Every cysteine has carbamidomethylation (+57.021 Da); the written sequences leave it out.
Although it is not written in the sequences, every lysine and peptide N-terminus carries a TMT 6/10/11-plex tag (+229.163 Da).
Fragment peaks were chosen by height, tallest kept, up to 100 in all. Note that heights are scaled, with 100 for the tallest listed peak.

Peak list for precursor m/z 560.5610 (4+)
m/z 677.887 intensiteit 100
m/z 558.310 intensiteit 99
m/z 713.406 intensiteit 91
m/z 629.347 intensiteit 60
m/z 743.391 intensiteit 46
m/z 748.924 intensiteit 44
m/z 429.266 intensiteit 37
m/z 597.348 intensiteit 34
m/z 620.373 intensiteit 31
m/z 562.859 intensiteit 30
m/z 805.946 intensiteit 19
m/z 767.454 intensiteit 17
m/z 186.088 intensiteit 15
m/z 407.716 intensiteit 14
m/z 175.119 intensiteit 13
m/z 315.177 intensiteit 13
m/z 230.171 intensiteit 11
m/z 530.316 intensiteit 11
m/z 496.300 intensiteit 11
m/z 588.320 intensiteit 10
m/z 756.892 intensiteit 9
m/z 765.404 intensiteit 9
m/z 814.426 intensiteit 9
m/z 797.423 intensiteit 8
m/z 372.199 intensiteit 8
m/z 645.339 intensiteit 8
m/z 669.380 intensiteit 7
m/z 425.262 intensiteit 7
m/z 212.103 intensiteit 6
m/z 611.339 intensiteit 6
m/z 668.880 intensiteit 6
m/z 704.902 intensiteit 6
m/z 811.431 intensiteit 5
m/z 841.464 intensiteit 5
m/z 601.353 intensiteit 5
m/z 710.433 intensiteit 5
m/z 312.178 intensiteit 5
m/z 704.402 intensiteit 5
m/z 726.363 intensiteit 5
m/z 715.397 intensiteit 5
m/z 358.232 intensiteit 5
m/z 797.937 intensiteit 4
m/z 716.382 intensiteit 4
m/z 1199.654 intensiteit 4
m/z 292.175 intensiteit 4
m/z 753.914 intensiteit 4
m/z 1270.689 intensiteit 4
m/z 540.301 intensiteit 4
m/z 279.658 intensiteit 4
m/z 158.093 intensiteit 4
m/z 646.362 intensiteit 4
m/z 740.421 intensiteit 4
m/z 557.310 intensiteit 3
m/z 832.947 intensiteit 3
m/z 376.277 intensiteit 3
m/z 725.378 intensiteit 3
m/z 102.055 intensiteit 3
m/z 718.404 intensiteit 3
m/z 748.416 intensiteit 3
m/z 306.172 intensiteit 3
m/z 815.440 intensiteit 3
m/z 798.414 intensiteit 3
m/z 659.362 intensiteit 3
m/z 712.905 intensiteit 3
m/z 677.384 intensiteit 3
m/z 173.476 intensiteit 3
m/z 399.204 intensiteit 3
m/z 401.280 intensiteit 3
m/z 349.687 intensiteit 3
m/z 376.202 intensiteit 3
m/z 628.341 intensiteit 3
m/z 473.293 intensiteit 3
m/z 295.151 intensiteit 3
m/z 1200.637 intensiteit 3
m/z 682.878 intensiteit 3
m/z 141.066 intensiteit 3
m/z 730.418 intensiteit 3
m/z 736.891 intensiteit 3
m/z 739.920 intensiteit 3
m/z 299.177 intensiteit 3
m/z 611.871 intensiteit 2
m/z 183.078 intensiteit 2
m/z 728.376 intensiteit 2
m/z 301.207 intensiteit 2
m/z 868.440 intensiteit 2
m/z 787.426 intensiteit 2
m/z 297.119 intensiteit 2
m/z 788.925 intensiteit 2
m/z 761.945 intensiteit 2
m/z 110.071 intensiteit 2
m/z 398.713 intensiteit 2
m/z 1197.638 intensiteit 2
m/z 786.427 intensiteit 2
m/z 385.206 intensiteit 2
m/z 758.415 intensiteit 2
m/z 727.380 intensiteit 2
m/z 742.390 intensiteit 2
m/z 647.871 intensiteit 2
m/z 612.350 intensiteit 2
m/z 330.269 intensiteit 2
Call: AGAEANAADDKGLTALHR (almost certain)
Elemental formula: C89[13C]8H161N27[15N]2O31; Theoretical neutral mass: 2238.2122 Da; Precursor error: +1.2 ppm; Bonds covered: 17 of 17; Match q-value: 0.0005; Precursor neutral mass: 2238.215 Da
Peak assignments:
102.055	imm. E
110.071	imm. H
158.093	y1-NH3
175.119	y1
186.088	int AN
230.171	cleaved tag
295.151	y2-NH3
299.177	y5++
301.207	b1
312.178	y2
358.232	b2
425.262	y3
429.266	b3
473.293	int DK
496.300	y4
530.316	a4
540.301	b4-H2O
558.310	b4
562.859	y8++
588.320	int DDK
597.348	y5
601.353	a5
611.339	b5-H2O
620.373	y9++
629.347	b5
645.339	int DDKG
659.362	int ADDK
668.880	y10-H2O++
669.380	y10-NH3++
677.887	y10++
704.402	y11-H2O++
704.902	y11-H2O++ isotope
710.433	y6
713.406	y11++
715.397	a6
725.378	b6-H2O
726.363	b6-NH3
728.376	b11-NH3++
736.891	b11++
739.920	y12-H2O++
740.421	y12-H2O++ isotope
743.391	b6
748.924	y12++
756.892	b12-NH3++
765.404	b12++
767.454	y7
786.427	a7
805.946	y13++
814.426	b7
832.947	y14-NH3++
841.464	y14++
868.440	b8-NH3

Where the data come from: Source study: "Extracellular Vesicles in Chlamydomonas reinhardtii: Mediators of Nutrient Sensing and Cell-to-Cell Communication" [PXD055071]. The sample was prepared from Chlamydomonas reinhardtii. Conditions of this sample: material: extracellular vesicles from culture medium. Digestion was done with trypsin. These are HCD spectra acquired on Orbitrap Fusion.